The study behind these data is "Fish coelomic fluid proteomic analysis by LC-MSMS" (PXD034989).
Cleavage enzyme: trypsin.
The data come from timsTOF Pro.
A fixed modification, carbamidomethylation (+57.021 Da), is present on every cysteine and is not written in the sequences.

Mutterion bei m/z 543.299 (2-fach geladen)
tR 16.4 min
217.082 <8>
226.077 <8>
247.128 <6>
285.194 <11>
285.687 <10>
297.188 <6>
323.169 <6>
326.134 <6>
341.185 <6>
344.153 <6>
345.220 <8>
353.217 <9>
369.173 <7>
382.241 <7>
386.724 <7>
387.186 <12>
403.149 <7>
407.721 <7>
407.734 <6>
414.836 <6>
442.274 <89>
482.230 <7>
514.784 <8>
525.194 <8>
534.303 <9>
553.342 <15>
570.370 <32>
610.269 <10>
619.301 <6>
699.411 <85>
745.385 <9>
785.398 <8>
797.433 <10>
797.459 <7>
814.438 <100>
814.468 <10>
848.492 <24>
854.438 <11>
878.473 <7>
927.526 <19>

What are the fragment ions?
y3 (345.220) | y4 (442.274) | y5 (570.370) | y5 2+ (285.687) | y6 (699.411) | y7 (814.438) | y7 2+ (407.721) | y8 (927.526) | y9 2+ (514.784) | b4 (387.186) | y5-NH3 (553.342) | b4-H2O (369.173) | p-H2O 2+ (534.303)

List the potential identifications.
GTLDEKPLGR
Match probability: 0.99